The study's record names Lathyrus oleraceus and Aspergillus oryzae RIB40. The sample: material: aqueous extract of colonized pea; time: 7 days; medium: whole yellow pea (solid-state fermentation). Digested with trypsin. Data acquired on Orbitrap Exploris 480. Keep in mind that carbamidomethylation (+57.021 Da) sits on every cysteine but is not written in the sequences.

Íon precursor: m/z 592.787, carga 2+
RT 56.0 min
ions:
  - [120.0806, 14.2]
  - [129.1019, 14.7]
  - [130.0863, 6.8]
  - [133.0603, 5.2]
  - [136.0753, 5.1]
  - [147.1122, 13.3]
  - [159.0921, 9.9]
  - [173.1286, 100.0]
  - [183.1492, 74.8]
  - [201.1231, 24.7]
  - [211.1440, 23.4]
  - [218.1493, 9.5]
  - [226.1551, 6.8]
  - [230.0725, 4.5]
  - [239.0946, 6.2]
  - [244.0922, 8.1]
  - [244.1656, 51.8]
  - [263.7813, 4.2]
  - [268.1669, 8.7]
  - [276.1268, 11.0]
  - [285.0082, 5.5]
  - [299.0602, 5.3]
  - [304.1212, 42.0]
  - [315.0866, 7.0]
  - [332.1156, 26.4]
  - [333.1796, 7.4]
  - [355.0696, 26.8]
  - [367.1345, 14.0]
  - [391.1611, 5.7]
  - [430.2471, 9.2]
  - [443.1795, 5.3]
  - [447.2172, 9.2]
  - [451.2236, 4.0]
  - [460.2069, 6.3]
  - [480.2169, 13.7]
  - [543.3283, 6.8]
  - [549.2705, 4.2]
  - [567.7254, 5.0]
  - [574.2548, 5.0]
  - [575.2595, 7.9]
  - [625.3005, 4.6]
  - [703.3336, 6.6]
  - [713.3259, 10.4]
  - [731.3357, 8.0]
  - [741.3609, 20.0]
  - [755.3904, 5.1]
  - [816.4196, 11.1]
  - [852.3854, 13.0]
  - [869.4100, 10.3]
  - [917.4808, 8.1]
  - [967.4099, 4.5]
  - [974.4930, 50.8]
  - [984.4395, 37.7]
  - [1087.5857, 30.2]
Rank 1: SIDQFFNDAK
Estimated confidence: strong
Modified residues: none | Theoretical neutral mass: 1183.5510 Da | Matched intensity: 36% | Cleavages seen: 8 of 9 | Organism: Aspergillus oryzae
Fragment ions: {"a2+": 173.1286, "y8+": 984.4395, "b2+": 201.1231, "y6+": 741.3609, "y1-H2O+": 129.1019, "Imm-F": 120.0806, "y1+": 147.1122, "b7+": 852.3854, "y7+": 869.4100, "y2+": 218.1493, "y4+": 447.2172, "y3+": 333.1796, "y1-NH3+": 130.0863, "int. DQF": 391.1611, "b5-NH3+": 574.2548, "b8+": 967.4099, "y9++": 549.2705}